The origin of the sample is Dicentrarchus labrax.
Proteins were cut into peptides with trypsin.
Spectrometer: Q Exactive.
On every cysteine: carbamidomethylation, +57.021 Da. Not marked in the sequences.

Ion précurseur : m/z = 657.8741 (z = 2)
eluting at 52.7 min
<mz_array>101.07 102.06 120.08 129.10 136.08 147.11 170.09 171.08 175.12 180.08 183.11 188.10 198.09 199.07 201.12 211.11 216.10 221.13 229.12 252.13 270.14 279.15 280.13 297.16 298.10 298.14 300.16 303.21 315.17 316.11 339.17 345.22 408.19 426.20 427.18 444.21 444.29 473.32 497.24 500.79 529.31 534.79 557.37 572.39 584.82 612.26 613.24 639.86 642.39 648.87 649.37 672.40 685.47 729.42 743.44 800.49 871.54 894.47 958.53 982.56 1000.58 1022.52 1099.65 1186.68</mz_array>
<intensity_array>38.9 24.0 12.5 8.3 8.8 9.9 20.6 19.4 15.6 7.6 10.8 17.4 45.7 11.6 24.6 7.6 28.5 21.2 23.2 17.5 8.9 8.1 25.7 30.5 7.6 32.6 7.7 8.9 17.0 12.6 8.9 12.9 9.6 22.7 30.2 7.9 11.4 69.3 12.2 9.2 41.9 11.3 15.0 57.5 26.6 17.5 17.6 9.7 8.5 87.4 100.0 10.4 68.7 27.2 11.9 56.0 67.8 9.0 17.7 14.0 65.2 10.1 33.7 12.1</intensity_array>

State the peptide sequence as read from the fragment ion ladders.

The precursor has m/z 657.8741 and charge 2+, which gives a neutral mass of 1313.734 Da.

y series | from C-terminus | start H2O + H+ (19.018):
y1 147.11: +128.09 = K
y2 303.21: +156.10 = R
y4 473.32: +170.11 = maybe A + V, or G + L/I; order not shown
y5 572.39: +99.07 = V
y6 685.47: +113.08 = L/I
y7 800.49: +115.02 = D
y8 871.54: +71.05 = A
y9 1000.58: +129.04 = E
y10 1099.65: +99.07 = V
y11 1186.68: +87.03 = S
Last y -> MH+ (whole peptide): 128.06 = Q

b series | from N-terminus | start H+ (1.007):
b2 216.10: +215.09 = maybe N + T, or Q + S; order not shown
b3 315.17: +99.07 = V
b4 444.21: +129.04 = E

What the steps support is QSVEADLV[170.11 Da]RK; they leave the rest open. Read L as L or I.

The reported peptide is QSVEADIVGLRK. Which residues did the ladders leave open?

170.11: GL, 170.106 by calculation
Calculated mass 1313.730 Da; observed 1313.734 Da.

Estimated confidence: high, 99%
Marked peaks: p-NH3++ (649.37), p-H2O++ (648.87), y(4) (473.32), y(6) (685.47), y(8) (871.54), y(9) (1000.58), y(5) (572.39), y(7) (800.49), b(2)-H2O (198.09), a(1) (101.07), y(10) (1099.65), b(3)-NH3 (298.14), b(3)-H2O (297.16), b(4)-NH3 (427.18), b(2) (216.10), b(11)++ (584.82), internal VE-CO (201.12), imm E (102.06), internal VE (229.12), b(4)-H2O (426.20), b(6)-NH3 (613.24), b(6)-H2O (612.26), a(2) (188.10), b(3) (315.17), y(9)-H2O (982.56), internal EAD (316.11), b(5)-H2O (497.24), y(11) (1186.68), b(2)-NH3 (199.07), y(1) (147.11), y(9)++ (500.79), y(2) (303.21), y(1)-H2O (129.10), b(4) (444.21), internal VEA (300.16), internal EAD-H2O (298.10), internal VE-H2O (211.11)